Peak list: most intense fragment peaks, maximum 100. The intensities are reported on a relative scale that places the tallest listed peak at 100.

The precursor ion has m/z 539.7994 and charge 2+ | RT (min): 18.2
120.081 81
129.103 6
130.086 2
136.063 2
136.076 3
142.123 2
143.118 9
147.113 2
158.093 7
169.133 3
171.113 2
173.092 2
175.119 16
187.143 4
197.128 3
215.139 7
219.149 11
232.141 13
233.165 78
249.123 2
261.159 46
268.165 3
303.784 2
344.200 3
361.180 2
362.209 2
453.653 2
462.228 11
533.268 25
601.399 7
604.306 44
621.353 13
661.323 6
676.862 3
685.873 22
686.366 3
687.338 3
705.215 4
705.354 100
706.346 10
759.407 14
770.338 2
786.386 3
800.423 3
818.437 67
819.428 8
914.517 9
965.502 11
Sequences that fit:
1. LFITAATEGR, firm
PTMs: none | Calculated mass: 1077.5819 Da | Bonds covered: 9 of 9 | Protein: Selenocysteine-specific elongation factor (selB, P14081) | Residues: 143-152 | Species: Escherichia coli | Order taken from the database: none
Interpreted peaks: 120.08: imm(F); 158.09: y1-NH3; 173.09: internal TA; 175.12: y1; 187.14: internal IT-CO; 197.13: internal IT-H2O; 215.14: internal IT; 232.14: y2; 233.17: a2; 261.16: b2; 344.20: internal FIT-H2O; 361.18: y3; 362.21: internal FIT; 462.23: y4; 533.27: y5; 604.31: y6; 687.34: y7-H2O; 705.35: y7; 800.42: y8-H2O; 818.44: y8; 965.50: y9

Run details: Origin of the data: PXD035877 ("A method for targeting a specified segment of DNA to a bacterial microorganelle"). The sample comes from Escherichia coli. The sample: strain: JW0336 (Keio collection, lacI deletion); material: affinity-purified Pdu microcompartments; treatment: L-arabinose induction; dose: 0.4% L-arabinose; time: 1 h induction; medium: M9 minimal medium with 0.2% glucose; extract: SDS-PAGE gel band tryptic digest; method: nanoLC C18, solariX XR FT-ICR, HCD MS/MS. Digestion: trypsin. Fragmentation | HCD.